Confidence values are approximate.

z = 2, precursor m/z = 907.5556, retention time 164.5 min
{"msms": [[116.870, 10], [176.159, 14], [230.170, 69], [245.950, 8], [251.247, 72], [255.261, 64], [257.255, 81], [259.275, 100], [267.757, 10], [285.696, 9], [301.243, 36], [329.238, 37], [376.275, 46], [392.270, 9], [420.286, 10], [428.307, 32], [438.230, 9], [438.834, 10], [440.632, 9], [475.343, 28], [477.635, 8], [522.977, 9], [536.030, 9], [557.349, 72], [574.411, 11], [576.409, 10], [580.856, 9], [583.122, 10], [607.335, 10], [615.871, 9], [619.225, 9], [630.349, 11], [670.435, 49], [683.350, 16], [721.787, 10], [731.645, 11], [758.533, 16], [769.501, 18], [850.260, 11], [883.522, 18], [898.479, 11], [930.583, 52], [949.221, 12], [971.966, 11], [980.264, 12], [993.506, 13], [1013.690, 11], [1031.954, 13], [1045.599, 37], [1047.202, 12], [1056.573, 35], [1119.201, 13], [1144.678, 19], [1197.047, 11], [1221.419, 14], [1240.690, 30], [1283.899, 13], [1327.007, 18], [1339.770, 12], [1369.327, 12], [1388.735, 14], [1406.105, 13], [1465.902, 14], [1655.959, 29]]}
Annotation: tag ion at 230.170; a1 at 301.243; b1 at 329.238; y1 at 376.275; b2 at 428.307; y2 at 475.343; b3 at 557.349; y3 at 574.411; b4 at 670.435; y5 at 758.533; b5 at 769.501; y7 at 930.583; y8 at 1045.599; b8 at 1056.573; y9 at 1144.678; b10 at 1240.690; b11 at 1339.770
Best hit: [+229.1629]-VVEIVN[+0.9840]GDALVVK[+229.1629] - 99%
Formula: C77[13C]8H146N16[15N]2O24; Theoretical neutral mass: 1813.0966 Da; Bond coverage: 10 of 12; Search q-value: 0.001; Protein: Staphylococcal nuclease domain-containing protein 1 (MGAL_10B092222A, A0A8B6CGD1); Protein positions: 399-411; Taxon: Mytilus galloprovincialis

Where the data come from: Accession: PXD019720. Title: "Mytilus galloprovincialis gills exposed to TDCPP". The sample is from Mytilus galloprovincialis. Conditions of this sample: run type: fraction series; material: gills; mixed conditions: control, solvent control (acetone) and TDCPP 10 µg/L at 7 and 28 days; extract: high pH reversed-phase peptide fraction; fraction: fraction 4. The proteins underwent trypsin digestion. Data acquired on LTQ Orbitrap Elite.